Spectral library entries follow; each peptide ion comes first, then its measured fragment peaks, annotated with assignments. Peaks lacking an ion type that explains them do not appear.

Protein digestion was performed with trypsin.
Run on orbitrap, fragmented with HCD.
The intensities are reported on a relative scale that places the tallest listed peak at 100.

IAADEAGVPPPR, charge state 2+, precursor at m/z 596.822
102.055,6 [imm E]
157.133,28 [a2]
185.128,42 [b2]
245.076,7 [int. DE]
316.113,7 [int. ADE]
369.223,5 [y3]
466.277,100 [y4]
565.343,7 [y5]
622.367,33 [y6]
693.397,20 [y7]
822.440,8 [y8]
937.464,9 [y9]
1008.498,22 [y10]
1079.543,8 [y11]
How sure: 0.99